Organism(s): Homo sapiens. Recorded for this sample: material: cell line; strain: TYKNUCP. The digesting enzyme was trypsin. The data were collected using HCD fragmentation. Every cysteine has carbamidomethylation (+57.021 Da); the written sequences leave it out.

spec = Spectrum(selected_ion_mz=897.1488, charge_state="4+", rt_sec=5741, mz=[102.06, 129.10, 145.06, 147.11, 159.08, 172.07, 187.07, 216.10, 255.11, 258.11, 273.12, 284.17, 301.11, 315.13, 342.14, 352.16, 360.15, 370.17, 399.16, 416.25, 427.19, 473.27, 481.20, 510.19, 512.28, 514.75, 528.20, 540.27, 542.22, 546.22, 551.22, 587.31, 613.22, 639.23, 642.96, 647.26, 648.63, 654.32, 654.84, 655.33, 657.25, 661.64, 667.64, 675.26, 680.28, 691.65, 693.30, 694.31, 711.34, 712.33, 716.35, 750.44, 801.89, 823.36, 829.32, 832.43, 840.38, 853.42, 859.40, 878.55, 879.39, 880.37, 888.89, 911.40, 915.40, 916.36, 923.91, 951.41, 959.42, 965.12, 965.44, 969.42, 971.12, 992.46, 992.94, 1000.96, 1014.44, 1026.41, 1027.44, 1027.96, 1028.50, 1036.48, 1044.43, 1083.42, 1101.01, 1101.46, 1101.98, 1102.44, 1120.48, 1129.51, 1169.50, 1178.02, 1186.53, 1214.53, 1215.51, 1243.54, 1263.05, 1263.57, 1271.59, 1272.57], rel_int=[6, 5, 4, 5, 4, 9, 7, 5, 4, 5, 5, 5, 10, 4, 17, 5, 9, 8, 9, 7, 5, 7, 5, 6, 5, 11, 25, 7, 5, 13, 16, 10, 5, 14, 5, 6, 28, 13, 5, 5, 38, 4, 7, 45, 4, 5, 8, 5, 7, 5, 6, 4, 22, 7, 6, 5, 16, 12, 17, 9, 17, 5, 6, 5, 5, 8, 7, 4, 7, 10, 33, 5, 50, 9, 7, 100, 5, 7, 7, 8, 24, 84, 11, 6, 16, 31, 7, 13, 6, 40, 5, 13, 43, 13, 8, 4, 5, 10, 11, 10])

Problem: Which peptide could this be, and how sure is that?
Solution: SGGGTGEEPGSQGLNGEAGPEDSTRETPSQENGPTAK (99%)

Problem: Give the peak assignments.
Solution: {"102.06": "immonium E", "129.10": "y1-H2O", "145.06": "b2", "147.11": "y1", "159.08": "int GT", "172.07": "int NG", "187.07": "int GE", "216.10": "int SQ", "255.11": "int GSQ-H2O", "258.11": "int QE", "273.12": "int GSQ", "301.11": "int NGE", "315.13": "int GEAG", "342.14": "b5-H2O", "360.15": "b5", "370.17": "int PGSQ", "399.16": "b6-H2O", "416.25": "y4", "427.19": "int PGSQG", "473.27": "y5", "514.75": "y10++", "528.20": "b7-H2O", "540.27": "int PGSQGL", "546.22": "b7", "587.31": "y6", "647.26": "a8", "648.63": "y18+++", "657.25": "b8-H2O", "667.64": "y19+++", "675.26": "b8", "716.35": "y7", "801.89": "y15++", "829.32": "b10", "859.40": "y16++", "915.40": "y17-NH3++", "916.36": "b11", "923.91": "y17++", "971.12": "y29+++", "992.46": "y19-NH3++", "1000.96": "y19++", "1026.41": "b12-H2O", "1027.96": "y20-NH3++", "1028.50": "y10", "1036.48": "y20++", "1044.43": "b12", "1083.42": "b13-H2O", "1101.01": "y21++", "1101.46": "b13", "1129.51": "y22++", "1178.02": "y23-NH3++", "1186.53": "y23++", "1214.53": "b14", "1271.59": "y25++"}

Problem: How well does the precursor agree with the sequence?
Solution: The calculated value is m/z 897.1507, and the resulting error is -2.1 ppm.

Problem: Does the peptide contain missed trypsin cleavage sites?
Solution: The peptide has 1, after R25.